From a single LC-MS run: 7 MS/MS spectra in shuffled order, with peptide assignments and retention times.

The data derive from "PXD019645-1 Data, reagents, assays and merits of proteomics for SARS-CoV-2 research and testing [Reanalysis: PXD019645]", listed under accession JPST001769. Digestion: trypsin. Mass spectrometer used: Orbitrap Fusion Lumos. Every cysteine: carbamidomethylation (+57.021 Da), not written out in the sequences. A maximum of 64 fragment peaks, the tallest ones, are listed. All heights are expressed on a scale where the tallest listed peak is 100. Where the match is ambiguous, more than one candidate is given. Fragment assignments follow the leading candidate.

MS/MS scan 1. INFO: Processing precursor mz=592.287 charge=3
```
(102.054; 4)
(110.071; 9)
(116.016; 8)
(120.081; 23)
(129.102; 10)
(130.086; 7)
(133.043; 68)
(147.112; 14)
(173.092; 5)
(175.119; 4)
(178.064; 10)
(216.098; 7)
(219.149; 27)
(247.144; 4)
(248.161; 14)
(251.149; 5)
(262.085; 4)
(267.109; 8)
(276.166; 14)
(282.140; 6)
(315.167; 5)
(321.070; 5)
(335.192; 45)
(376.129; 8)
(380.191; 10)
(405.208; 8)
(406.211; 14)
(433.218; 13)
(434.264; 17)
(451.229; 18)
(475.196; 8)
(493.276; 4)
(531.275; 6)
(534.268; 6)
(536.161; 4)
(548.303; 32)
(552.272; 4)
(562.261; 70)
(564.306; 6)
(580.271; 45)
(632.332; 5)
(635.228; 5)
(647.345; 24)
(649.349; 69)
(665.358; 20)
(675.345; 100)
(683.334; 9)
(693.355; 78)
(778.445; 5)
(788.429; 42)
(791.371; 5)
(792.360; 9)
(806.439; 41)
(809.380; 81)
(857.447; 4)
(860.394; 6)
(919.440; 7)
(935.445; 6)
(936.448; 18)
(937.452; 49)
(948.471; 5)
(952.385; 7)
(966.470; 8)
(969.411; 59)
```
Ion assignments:
  102.05 a1
  110.07 imm(H)
  129.10 y1-H2O
  130.09 y1-NH3
  133.04 imm(C(cam))
  147.11 y1
  173.09 a2
  216.10 TN internal
  248.16 y2
  251.15 LH internal
  262.09 CT internal
  267.11 HE internal
  315.17 TNV internal
  321.07 CC internal
  335.19 y3
  376.13 CTN internal
  380.19 LHE internal
  433.22 b4-H2O
  434.26 y4
  451.23 b4
  475.20 CTNV internal
  493.28 LHEL internal
  531.28 y5-NH3
  536.16 CCTN internal
  548.30 y5
  562.26 b5-H2O
  580.27 b5
  649.35 y6
  665.36 a6
  675.35 b6-H2O
  693.36 b6
  778.45 a7
  788.43 b7-H2O
  791.37 y7-H2O
  792.36 y7-NH3
  806.44 b7
  809.38 y7
  952.39 y8-NH3
  966.47 b8
  969.41 y8
Call: EALHELLCCTNVSTK
How sure: 0.99
Alternative assignments: n/a
Retention time: 9.0 min

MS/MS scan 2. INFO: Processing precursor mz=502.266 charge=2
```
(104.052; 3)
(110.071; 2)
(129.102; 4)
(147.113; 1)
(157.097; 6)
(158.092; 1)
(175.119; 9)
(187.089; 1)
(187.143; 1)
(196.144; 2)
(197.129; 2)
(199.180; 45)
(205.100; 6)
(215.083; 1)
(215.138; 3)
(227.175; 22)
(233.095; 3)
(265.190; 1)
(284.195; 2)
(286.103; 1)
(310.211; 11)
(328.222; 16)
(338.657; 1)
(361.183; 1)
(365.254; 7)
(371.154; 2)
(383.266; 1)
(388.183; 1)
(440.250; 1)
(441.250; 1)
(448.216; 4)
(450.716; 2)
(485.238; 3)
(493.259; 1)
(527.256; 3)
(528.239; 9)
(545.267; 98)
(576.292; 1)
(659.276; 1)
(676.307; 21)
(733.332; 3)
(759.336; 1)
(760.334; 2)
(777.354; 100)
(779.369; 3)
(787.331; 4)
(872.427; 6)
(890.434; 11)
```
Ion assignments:
  104.05 imm(M)
  158.09 y1-NH3
  175.12 y1
  187.14 LT-CO internal
  197.13 LT-H2O internal
  199.18 a2
  205.10 TM-CO internal
  215.08 TM-H2O internal
  215.14 LT internal
  227.18 b2
  233.10 TM internal
  310.21 b3-H2O
  328.22 b3
  338.66 y6++
  361.18 y3
  371.15 PSGE internal
  441.25 b4-H2O
  448.22 y4
  493.26 parent-H2O++
  527.26 y5-H2O
  528.24 y5-NH3
  545.27 y5
  659.28 y6-NH3
  676.31 y6
  759.34 y7-H2O
  760.33 y7-NH3
  777.35 y7
  872.43 y8-H2O
  890.43 y8
Call: LLTMPSGER
How sure: 0.99
Alternative assignments: n/a
Retention time: 7.5 min

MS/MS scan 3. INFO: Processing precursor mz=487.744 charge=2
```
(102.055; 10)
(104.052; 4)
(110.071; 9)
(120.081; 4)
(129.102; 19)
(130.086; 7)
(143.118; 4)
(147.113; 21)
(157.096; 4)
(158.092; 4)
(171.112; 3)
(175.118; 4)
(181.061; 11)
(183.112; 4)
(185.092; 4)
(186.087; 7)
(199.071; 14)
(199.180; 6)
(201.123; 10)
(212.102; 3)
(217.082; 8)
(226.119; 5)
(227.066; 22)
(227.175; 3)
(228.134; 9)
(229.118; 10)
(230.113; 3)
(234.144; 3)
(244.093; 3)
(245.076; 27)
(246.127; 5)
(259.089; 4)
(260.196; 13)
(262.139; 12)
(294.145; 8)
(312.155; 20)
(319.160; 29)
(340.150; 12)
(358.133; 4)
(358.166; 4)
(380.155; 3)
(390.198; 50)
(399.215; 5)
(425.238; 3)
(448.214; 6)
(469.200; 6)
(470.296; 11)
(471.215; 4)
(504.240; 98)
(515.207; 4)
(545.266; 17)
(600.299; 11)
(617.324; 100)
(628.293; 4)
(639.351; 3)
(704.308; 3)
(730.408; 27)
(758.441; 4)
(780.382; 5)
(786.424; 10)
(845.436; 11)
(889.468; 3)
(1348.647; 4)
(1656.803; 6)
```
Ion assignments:
  102.06 a1
  129.10 y1-H2O
  130.09 y1-NH3
  147.11 y1
  158.09 NA-CO internal
  186.09 NA internal
  199.18 IL-CO internal
  201.12 DI-CO internal
  217.08 a2
  227.07 b2-H2O
  227.18 IL internal
  228.13 LN internal
  229.12 DI internal
  244.09 AGD internal
  245.08 b2
  262.14 y2
  319.16 y3
  340.15 b3-H2O
  358.13 NAGD internal
  390.20 y4
  504.24 y5
  600.30 y6-NH3
  617.32 y6
  730.41 y7
  845.44 y8
Call: EDILNAGDK
How sure: 0.99
Alternative assignments: n/a
Retention time: 6.4 min

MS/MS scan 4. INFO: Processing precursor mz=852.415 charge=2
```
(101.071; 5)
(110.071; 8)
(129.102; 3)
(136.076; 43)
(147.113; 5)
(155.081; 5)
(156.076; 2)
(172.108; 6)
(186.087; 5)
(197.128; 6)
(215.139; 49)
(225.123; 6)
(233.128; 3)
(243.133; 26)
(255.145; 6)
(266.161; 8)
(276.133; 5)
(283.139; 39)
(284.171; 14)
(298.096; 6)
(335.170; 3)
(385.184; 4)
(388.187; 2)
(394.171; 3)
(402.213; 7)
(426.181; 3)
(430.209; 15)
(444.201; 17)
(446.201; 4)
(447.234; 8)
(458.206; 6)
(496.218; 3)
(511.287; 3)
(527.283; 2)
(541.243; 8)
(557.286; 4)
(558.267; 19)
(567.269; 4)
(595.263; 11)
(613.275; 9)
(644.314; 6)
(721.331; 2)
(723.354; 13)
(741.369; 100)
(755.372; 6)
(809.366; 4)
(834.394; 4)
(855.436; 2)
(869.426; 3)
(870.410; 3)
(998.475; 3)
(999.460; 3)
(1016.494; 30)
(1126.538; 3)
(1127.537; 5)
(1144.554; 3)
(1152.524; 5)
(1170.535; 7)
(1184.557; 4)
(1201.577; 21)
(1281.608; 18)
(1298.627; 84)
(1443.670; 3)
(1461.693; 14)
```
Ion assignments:
  101.07 imm(Q)
  110.07 imm(H)
  129.10 y1-H2O
  136.08 imm(Y)
  147.11 y1
  155.08 PG internal
  186.09 GQ internal
  215.14 a2
  225.12 b2-H2O
  243.13 b2
  266.16 y2-H2O
  276.13 QF internal
  283.14 PGQ internal
  284.17 y2
  298.10 CH internal
  388.19 b3-H2O
  430.21 PGQF internal
  444.20 y3
  446.20 YPGQ internal
  458.21 PSLC internal
  557.29 y4
  558.27 PGQFQ internal
  595.26 PSLCH internal
  644.31 y5
  723.35 y6-H2O
  741.37 y6
  869.43 y7
  999.46 y8-NH3
  1016.49 y8
  1126.54 y9-H2O
  1127.54 y9-NH3
  1144.55 y9
  1184.56 y10-NH3
  1201.58 y10
  1281.61 y11-NH3
  1298.63 y11
  1443.67 y12-H2O
  1461.69 y12
Call: EIYPGQFQPSLCHK
How sure: 0.99
Alternative assignments: n/a
Retention time: 9.0 min

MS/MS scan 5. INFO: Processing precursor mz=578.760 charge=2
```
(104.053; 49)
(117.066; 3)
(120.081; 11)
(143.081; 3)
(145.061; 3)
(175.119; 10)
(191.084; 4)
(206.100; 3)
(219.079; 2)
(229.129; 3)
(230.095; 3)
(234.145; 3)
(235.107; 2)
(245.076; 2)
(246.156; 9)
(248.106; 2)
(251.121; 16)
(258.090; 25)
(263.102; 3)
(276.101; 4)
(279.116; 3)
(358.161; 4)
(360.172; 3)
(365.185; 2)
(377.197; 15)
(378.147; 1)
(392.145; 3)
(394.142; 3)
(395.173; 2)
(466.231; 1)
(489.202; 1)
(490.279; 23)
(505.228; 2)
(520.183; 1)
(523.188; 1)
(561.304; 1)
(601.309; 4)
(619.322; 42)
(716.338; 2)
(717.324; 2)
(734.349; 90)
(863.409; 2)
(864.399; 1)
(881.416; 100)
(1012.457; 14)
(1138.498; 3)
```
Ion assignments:
  104.05 imm(M)
  117.07 a2
  120.08 imm(F)
  145.06 b2
  175.12 y1
  191.08 SM-CO internal
  219.08 SM internal
  229.13 y2-NH3
  235.11 FD-CO internal
  245.08 DE internal
  246.16 y2
  248.11 a3
  251.12 MF-CO internal
  258.09 b3-H2O
  263.10 FD internal
  276.10 b3
  279.12 MF internal
  358.16 DEL internal
  360.17 y3-NH3
  377.20 y3
  392.15 FDE internal
  394.14 MFD internal
  489.20 DELM internal
  490.28 y4
  505.23 FDEL internal
  520.18 b5-H2O
  523.19 MFDE internal
  601.31 y5-H2O
  619.32 y5
  716.34 y6-H2O
  717.32 y6-NH3
  734.35 y6
  863.41 y7-H2O
  881.42 y7
  1012.46 y8
Call: GSMFDELMAR
How sure: 0.99
Alternative assignments: n/a
Retention time: 12.8 min

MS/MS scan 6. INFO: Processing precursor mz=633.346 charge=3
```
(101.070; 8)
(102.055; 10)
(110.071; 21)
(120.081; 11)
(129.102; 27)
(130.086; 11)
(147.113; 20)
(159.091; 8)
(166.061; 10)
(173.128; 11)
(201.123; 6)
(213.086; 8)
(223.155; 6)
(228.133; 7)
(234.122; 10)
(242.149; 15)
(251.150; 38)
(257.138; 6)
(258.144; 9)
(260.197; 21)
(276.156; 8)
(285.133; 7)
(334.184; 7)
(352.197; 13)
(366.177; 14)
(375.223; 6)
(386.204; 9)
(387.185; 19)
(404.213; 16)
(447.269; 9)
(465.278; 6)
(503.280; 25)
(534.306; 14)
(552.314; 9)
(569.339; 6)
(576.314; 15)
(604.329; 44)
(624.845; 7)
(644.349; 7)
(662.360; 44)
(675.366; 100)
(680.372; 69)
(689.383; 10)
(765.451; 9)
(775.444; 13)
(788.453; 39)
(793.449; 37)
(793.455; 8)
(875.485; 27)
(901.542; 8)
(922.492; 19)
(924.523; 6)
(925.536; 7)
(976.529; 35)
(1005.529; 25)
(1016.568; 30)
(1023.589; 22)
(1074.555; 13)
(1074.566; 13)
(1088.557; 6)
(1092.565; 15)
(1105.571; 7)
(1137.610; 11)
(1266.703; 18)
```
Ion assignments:
  101.07 imm(Q)
  102.06 imm(E)
  110.07 imm(H)
  129.10 y1-H2O
  130.09 y1-NH3
  147.11 y1
  173.13 LS-CO internal
  201.12 LS internal
  223.16 a2
  228.13 VQ internal
  242.15 QI internal
  251.15 b2
  258.14 y2-H2O
  276.16 y2
  334.18 b3-H2O
  352.20 b3
  386.20 y3-H2O
  387.19 y3-NH3
  404.21 y3
  447.27 b4-H2O
  465.28 b4
  503.28 y4
  534.31 b5-H2O
  552.31 b5
  604.33 y5
  662.36 b6-H2O
  675.37 y6
  680.37 b6
  775.44 b7-H2O
  788.45 y7
  793.46 b7
  875.49 y8
  922.49 b8
  976.53 y9
  1005.53 b9-H2O
  1092.57 b10-H2O
  1105.57 y10
Call: LHTLSQIETSIATVQEK
How sure: 0.99
Alternative assignments: n/a
Retention time: 10.3 min

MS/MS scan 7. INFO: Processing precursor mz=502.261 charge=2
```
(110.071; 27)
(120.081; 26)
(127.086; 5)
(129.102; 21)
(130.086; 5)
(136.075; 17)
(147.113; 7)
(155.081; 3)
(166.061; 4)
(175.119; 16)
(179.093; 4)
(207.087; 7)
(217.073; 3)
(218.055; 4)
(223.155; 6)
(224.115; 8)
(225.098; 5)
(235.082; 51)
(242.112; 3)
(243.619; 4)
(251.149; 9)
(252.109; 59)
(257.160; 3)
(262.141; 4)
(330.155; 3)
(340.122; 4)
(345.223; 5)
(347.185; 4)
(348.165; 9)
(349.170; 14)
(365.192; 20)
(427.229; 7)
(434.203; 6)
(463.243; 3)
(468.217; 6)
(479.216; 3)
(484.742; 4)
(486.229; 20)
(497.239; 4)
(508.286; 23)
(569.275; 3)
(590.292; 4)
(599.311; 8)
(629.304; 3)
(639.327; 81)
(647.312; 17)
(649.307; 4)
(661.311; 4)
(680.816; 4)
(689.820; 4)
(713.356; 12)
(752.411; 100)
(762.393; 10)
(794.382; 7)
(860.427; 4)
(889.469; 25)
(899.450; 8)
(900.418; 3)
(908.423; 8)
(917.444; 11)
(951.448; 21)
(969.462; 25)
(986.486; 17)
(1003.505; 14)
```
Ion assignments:
  110.07 imm(H)
  136.08 imm(Y)
  175.12 y1
  223.16 HL-CO internal
  224.12 a2
  235.08 b2-NH3
  251.15 HL internal
  252.11 b2
  257.16 y2-NH3
  330.16 b5++
  345.22 y3
  347.19 b3-H2O
  348.17 b3-NH3
  365.19 b3
  508.29 y4
  639.33 y5
  752.41 y6
  889.47 y7
  1003.51 parent
Call: NHLMYAVR
How sure: 0.99
Alternative assignments: n/a
Retention time: 5.0 min